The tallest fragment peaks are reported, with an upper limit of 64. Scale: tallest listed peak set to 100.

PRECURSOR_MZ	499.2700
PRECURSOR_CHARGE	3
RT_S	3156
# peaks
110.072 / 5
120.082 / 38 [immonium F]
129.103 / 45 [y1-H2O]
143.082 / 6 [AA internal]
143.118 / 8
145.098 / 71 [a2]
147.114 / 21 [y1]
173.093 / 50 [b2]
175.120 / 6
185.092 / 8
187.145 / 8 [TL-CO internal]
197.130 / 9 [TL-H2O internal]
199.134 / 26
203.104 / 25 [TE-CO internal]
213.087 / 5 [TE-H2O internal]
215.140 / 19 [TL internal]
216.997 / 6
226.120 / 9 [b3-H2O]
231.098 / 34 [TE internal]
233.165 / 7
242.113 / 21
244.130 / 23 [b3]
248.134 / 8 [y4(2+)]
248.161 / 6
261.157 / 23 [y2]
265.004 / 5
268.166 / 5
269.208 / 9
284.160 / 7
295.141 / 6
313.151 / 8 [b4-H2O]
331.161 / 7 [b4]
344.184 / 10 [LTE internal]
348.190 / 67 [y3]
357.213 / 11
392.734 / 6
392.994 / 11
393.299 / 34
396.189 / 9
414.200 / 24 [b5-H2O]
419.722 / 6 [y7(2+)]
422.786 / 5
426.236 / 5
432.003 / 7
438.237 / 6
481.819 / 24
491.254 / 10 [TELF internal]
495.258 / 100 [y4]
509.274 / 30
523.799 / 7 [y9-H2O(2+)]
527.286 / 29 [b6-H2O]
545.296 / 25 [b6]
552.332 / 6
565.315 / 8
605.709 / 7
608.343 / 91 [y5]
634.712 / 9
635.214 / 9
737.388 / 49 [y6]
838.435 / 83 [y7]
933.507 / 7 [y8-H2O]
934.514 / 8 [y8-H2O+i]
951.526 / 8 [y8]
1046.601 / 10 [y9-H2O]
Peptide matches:
- TAASTLLTELFSNK	very likely
Modifications: none; Calculated mass: 1494.7930 Da; Mass error: -3.2 ppm; Protein: N-acetylglutamate synthase, mitochondrial (NAGS, Q8N159)

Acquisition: Species of origin: Homo sapiens. Fragmentation was carried out by HCD.